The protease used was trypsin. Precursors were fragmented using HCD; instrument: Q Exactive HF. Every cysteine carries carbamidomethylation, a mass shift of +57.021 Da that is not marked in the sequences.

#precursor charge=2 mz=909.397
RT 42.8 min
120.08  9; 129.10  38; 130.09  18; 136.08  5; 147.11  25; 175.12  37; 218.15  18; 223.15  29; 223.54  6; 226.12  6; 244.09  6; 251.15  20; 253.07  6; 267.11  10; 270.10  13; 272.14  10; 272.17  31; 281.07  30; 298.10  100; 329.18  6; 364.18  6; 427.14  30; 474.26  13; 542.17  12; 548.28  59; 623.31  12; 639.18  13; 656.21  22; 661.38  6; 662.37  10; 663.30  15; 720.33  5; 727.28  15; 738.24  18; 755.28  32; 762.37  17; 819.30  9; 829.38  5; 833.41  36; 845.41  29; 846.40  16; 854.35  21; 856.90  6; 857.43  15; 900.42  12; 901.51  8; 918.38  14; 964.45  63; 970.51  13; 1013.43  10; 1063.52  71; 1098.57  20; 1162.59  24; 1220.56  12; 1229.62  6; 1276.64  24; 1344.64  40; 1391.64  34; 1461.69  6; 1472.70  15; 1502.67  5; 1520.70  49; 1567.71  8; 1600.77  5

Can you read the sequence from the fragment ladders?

The precursor at m/z 909.397 with charge 2+ has a neutral mass of 1816.779 Da.

y ions, from the C-terminus, starting at water plus a proton (19.018):
y1 175.12: +156.10 = R
y? 548.28: +373.16 = a stretch of undetermined residues
y? 663.30: +115.02 = D
y? 762.37: +99.07 = V
y? 833.41: +71.04 = A
y? 964.45: +131.04 = M
y? 1063.52: +99.07 = V
y? 1162.59: +99.07 = V
y? 1276.64: +114.05 = N
y? 1520.70: +244.06 = perhaps D + E (order unknown)
Beyond the last y ion, up to the whole peptide (MH+): 297.09 = perhaps C(+57.02) + H (order unknown)

Starting from a proton (1.007), the b series reads from the N-terminus:
b2 298.10: +297.09 = perhaps C(+57.02) + H (order unknown)
b3 427.14: +129.04 = E
b4 542.17: +115.03 = D
b5 656.21: +114.04 = N
b6 755.28: +99.07 = V
b7 854.35: +99.07 = V

Partial sequence: <297.09>EDNVVMAVD<373.16>R.

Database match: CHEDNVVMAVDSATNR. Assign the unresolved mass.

Gap 297.09 -> C[+57.0215]H (297.090)
Gap 373.16 -> SATN (373.160)
The whole peptide comes to 1816.783 Da, against 1816.779 measured.

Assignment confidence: almost certain, 99%
Assigned peaks: y1 (175.12); internal-HE (267.11); a2 (270.10); y2-NH3 (272.14); b2 (298.10); b3 (427.14); b4 (542.17); y5 (548.28); b5-NH3 (639.18); b5 (656.21); y6 (663.30); a6 (727.28); b6 (755.28); y7 (762.37); y15(2+) (829.38); y8 (833.41); b7 (854.35); y9 (964.45); y10 (1063.52); y11 (1162.59); y12 (1276.64); y13 (1391.64); y14-H2O (1502.67); y14 (1520.70)